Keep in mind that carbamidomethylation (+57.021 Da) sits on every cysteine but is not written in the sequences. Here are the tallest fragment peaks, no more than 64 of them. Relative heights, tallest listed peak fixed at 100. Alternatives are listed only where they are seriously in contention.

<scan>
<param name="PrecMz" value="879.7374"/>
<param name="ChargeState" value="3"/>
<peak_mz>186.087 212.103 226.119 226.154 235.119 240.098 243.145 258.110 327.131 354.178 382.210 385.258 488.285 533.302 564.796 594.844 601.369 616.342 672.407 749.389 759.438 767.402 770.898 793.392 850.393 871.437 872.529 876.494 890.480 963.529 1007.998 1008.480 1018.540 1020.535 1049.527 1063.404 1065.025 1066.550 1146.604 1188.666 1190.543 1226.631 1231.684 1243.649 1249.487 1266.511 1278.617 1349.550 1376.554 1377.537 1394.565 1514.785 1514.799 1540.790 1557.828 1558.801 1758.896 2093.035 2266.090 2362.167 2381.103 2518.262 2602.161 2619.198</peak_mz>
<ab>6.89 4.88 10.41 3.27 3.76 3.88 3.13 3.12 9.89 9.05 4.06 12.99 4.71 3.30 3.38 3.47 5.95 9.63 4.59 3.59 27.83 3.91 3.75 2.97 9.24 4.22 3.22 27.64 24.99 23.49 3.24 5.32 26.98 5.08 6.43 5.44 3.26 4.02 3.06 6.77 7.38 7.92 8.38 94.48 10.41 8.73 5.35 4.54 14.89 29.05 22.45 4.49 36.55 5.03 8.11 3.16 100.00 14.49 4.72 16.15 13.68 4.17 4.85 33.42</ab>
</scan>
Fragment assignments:
- y11, 1243.649
- b11-NH3, 1377.537
- y7, 759.438
- y9, 1018.540
- y8, 890.480
- b11, 1394.565
- b11-H2O, 1376.554
- y17, 2093.035
- QP internal, 226.119
- b10-NH3, 1249.487
- QPQ internal, 354.178
- b10, 1266.511
- y11-NH3, 1226.631
- y5, 601.369
- b9-NH3, 1063.404
- y4, 488.285
- y6, 672.407
- b2-H2O, 240.098
- y10-H2O++, 564.796
- b2, 258.110
- y10, 1146.604
First choice: QEDGDYRESWQPQQMSALALER
Posterior probability: 99%
Alternatives: n/a
Modified residues: none
Chemical formula: C111H169N33O40S
Cleavages seen: 11 of 21
Protein: Formate-dependent phosphoribosylglycinamide formyltransferase (purT, A0A7H8UFW8)
Protein positions: 225-246
Neutral mass: 2636.190 Da

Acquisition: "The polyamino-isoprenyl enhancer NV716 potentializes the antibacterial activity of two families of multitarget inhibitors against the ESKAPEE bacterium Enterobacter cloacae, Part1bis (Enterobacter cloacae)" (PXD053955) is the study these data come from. Source species: Enterobacter cloacae. Experimental condition: strain: ATCC 23355; material: cell lysate; extract: streptavidin enrichment of click-labelled proteins. Cleaved with trypsin. Measured on Q Exactive Plus. Fragment peaks have been charge-reduced to 1+ wherever their charge could be determined.